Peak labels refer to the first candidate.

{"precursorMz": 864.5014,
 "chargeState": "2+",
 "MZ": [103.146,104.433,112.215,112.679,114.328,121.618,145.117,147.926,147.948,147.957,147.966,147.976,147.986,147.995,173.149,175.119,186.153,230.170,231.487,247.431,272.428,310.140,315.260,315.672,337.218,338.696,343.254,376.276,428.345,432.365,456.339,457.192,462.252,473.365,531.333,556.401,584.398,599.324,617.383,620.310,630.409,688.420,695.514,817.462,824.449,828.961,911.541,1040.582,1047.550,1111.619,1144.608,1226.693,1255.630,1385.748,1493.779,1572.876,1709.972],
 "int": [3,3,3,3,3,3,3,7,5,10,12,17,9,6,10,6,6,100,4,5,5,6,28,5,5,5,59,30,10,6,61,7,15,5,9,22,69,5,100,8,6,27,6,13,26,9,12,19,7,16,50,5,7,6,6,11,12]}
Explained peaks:
376.276	y1
617.383	y4
688.420	y5
817.462	y6
1047.550	y8
1144.608	y9
1385.748	y11
343.254	b1
456.339	b2
584.398	b3
911.541	b6
1040.582	b7
1111.619	b8
1255.630	y10-NH3
315.260	a1
428.345	a2
556.401	a3
457.192	internal PTEE
230.170	whole tag
Rank 1: (+229.16)-LLQPTEEAPGSK(+229.16)
Confidence: 0.99
Modified residues: a TMT 6/10/11-plex tag on the N-terminus and a TMT 6/10/11-plex tag on K12 | Elemental formula: C71[13C]8H132N16[15N]2O24 | Calculated monoisotopic mass: 1726.9871 Da | Mass error: +0.7 ppm | Intensity explained: 70% | Bonds covered: 8 of 11 | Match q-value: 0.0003 | From protein: Cysteine rich tail 1 (CYSRT1, A0A8C0SA74) | Position in protein: 54-65 | Measured neutral mass: 1726.988 Da

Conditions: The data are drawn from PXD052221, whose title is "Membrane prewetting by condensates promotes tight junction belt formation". In terms of species, the sample is from Canis lupus familiaris. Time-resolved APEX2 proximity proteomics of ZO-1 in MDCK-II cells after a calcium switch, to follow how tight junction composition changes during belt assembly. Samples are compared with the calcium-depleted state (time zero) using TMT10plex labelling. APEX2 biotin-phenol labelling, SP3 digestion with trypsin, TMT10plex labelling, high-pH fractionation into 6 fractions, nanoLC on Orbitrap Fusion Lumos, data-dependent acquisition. Recorded for this sample: strain: MDCK-II. Enzyme: trypsin. Acquisition was done on Orbitrap Fusion Lumos.